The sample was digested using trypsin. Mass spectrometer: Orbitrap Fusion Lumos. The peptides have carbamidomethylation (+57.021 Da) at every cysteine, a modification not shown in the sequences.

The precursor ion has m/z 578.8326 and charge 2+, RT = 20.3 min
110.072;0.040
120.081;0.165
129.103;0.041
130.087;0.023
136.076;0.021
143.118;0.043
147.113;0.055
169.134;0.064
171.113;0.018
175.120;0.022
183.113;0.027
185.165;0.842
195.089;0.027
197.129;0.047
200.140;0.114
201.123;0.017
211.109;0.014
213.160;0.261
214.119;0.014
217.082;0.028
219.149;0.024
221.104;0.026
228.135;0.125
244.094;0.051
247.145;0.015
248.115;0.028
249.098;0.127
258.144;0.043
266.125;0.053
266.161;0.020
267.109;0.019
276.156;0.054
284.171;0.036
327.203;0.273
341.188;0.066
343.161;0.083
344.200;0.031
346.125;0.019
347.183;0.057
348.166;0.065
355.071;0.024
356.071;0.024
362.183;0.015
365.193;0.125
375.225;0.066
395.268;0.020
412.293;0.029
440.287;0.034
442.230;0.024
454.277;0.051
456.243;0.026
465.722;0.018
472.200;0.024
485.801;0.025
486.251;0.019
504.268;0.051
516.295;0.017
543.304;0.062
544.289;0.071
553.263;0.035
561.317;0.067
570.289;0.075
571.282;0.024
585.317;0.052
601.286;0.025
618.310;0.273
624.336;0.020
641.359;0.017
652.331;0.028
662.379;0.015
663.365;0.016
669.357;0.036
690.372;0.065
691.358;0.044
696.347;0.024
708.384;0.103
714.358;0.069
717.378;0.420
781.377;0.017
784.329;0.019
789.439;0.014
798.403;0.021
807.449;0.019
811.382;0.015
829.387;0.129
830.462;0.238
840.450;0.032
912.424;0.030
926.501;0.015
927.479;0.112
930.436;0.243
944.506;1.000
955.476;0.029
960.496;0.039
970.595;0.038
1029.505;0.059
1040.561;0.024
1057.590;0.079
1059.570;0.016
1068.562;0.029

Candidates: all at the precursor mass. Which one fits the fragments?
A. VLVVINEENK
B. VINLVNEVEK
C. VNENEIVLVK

B

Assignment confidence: very strong, 99%
Ion assignments:
  147.113 y1
  276.156 y2
  375.225 y3
  504.268 y4
  618.310 y5
  717.378 y6
  830.462 y7
  944.506 y8
  1057.590 y9
  213.160 b2
  327.203 b3
  440.287 b4
  129.103 y1-H2O
  130.087 y1-NH3
  258.144 y2-H2O
  486.251 y4-H2O
  601.286 y5-NH3
  926.501 y8-H2O
  927.479 y8-NH3
  1040.561 y9-NH3
  185.165 a2
  412.293 a4
  200.140 int. IN-CO
  214.119 int. VN
  228.135 int. IN
  244.094 int. NE
  343.161 int. VNE
  442.230 int. VNEV
  456.243 int. LVNE
Probable co-eluting peptide: QHVPVFVTDEMIGHK/3 at m/z 579.63, with b2 266.125, y2 284.171, b3 365.193, y4 454.277, b5 561.317, y5 585.317, b6 708.384, y6 714.358, b7 807.449, y7 829.387, y8 930.436, y9 1029.505